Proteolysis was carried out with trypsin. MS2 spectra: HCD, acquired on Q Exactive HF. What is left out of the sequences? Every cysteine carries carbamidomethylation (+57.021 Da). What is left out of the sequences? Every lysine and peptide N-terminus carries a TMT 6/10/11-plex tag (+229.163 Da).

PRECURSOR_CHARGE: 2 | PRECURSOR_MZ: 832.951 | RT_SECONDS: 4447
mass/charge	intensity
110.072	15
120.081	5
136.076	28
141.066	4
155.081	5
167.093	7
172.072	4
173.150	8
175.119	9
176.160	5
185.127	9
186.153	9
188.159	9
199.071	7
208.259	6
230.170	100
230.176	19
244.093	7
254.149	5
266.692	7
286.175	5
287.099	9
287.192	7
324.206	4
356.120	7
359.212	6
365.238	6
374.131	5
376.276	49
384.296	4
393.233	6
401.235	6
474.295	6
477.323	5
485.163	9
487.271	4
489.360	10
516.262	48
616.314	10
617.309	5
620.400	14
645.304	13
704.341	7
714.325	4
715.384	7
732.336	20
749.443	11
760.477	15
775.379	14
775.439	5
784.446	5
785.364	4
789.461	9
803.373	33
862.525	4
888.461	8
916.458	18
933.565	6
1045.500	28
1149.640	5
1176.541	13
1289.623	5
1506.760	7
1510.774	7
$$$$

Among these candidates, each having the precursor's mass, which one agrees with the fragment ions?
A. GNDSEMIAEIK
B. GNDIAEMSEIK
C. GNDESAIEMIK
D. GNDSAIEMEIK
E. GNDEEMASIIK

Option C. Matched b and y ion counts: 10 for A, 8 for B, 17 for C, 10 for D and 9 for E.

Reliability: confident, 99%
Identified fragments:
m/z 185.13: int(AI)
m/z 230.17: tag ion
m/z 287.19: b1
m/z 376.28: y1
m/z 401.24: b2
m/z 489.36: y2
m/z 516.26: b3
m/z 617.31: a4
m/z 620.40: y3
m/z 645.30: b4
m/z 704.34: a5
m/z 714.33: b5-H2O
m/z 732.34: b5
m/z 749.44: y4
m/z 775.38: a6
m/z 785.36: b6-H2O
m/z 803.37: b6
m/z 862.53: y5
m/z 888.46: a7
m/z 916.46: b7
m/z 933.57: y6
m/z 1045.50: b8
m/z 1149.64: y8
m/z 1176.54: b9
m/z 1289.62: b10